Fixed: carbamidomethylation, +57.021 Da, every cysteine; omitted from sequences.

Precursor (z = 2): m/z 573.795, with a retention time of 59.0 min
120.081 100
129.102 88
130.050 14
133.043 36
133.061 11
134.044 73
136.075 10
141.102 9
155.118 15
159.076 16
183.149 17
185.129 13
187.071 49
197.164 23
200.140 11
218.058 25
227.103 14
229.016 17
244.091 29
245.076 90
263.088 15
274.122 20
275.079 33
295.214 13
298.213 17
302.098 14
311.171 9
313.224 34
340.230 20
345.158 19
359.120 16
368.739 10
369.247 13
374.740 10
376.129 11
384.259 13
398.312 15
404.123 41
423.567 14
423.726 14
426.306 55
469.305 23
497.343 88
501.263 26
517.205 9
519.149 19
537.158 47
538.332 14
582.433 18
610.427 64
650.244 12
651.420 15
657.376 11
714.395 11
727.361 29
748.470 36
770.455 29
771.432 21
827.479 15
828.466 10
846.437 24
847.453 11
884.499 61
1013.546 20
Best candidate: KALLALCGGED
Reliability: 0.99
Modifications: only the fixed ones | Bonds covered: 9 of 10 | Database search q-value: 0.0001 | From protein: Annexin A6 (ANXA6, P08133) | Residues: 663-673 | Neutral mass: 1145.575 Da | Order not fixed by the main ion series: K1-A2
Ion assignments:
mz,ion
134.044,y1 +D
263.088,y2 +E
537.158,y5 +CGG
650.244,y6 +L
200.140,b2 +KA
313.224,b3 +L
426.306,b4 +L
497.343,b5 +A
610.427,b6 +L
770.455,b7 +C
827.479,b8 +G
884.499,b9 +G
1013.546,b10 +E
245.076,y2-18
302.098,y3-18
359.120,y4-18
519.149,y5-18
295.214,b3-18
398.312,a4
582.433,a6
159.076,internal GE-28
185.129,internal AL
187.071,internal GE
218.058,internal CG
244.091,internal GGE
274.122,internal LC
275.079,internal CGG
298.213,internal ALL
345.158,internal ALC
369.247,internal ALLA
404.123,internal CGGE
133.043,C(cam) immonium

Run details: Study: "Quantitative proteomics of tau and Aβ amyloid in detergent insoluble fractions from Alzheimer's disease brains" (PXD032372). Source species: Homo sapiens. The sample: material: frontal cortex; clinical group: Alzheimer's disease. The peptides come from proteins digested with Lys-N. For these measurements the instrument was Orbitrap Eclipse and fragmentation was done by HCD.